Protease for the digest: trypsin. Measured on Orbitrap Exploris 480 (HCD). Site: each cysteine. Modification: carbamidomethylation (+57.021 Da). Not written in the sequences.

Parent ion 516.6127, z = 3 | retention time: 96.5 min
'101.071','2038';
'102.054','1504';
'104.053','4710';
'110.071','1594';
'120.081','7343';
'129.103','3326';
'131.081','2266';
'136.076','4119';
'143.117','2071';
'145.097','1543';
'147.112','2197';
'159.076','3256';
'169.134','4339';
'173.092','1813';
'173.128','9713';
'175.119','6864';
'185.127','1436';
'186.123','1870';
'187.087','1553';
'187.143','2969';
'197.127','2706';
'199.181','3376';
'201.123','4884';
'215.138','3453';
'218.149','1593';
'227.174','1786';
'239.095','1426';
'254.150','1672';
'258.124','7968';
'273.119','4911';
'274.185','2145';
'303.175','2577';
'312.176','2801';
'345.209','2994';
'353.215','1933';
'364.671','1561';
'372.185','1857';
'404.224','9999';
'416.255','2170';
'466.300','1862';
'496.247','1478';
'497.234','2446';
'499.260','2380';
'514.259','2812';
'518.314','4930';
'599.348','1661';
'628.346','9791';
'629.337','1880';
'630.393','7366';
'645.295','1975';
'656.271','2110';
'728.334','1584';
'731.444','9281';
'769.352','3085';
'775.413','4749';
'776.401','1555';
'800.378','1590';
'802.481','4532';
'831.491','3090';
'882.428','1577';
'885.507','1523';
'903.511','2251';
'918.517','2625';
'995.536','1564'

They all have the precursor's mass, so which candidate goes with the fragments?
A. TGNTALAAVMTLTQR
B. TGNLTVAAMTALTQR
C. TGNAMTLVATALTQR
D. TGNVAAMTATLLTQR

TGNVAAMTATLLTQR, candidate D. The matched b and y ions number 6 for A, 5 for B, 5 for C and 12 for D.

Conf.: 0.99
Fragment ions: 101.071 is imm. Q | 104.053 is imm. M | 131.081 is a2 | 159.076 is b2 | 175.119 is y1 | 273.119 is b3 | 303.175 is y2 | 372.185 is b4 | 404.224 is y3 | 496.247 is b6-H2O | 497.234 is b6-NH3 | 514.259 is b6 | 630.393 is y5 | 645.295 is b7 | 728.334 is b8-H2O | 731.444 is y6 | 802.481 is y7 | 885.507 is y8-H2O | 903.511 is y8